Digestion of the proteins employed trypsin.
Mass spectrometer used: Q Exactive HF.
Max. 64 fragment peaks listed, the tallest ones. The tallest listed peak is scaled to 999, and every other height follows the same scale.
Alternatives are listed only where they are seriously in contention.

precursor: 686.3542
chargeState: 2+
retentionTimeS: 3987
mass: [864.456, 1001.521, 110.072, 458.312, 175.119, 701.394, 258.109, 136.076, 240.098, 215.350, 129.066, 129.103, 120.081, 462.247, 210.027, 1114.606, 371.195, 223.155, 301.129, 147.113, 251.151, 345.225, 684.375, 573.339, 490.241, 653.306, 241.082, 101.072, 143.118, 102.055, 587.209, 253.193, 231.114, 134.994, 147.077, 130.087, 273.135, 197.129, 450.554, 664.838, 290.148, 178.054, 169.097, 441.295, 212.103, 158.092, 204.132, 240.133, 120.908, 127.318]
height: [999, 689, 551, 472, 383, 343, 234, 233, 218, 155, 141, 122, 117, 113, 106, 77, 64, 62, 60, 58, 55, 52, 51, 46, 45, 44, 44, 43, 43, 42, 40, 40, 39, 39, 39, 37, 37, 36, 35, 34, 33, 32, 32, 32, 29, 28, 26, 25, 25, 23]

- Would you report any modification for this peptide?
  No modifications to list.

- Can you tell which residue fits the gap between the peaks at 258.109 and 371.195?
  The residue mass of leucine or isoleucine (L/I) is 113.084, which matches the gap of 113.086.

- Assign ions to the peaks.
  175.12 y1 +R | 345.23 y3 +AV | 458.31 y4 +L | 573.34 y5 +D | 701.39 y6 +Q | 864.46 y7 +Y | 1001.52 y8 +H | 1114.61 y9 +L | 258.11 b2 +EQ | 371.20 b3 +L | 158.09 y1-NH3 | 684.38 y6-NH3 | 240.10 b2-H2O | 241.08 b2-NH3 | 490.24 b4-H2O | 653.31 b5-H2O | 102.06 a1 | 223.16 LH-CO internal | 251.15 LH internal | 273.14 HY-CO internal | 301.13 HY internal | 101.07 imm. Q | 110.07 imm. H | 136.08 imm. Y

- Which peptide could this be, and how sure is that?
  EQLHYQDLAVR
Chance of being right: 0.99

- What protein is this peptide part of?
  Putative conserved secreted protein (A0A4D5RPN1), residues 166 to 176 (not unique: other genes encoding it, 2).

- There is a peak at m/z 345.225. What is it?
  The signal at m/z 345.225 corresponds to y3, namely the last 3 residues (AVR), charge 1+.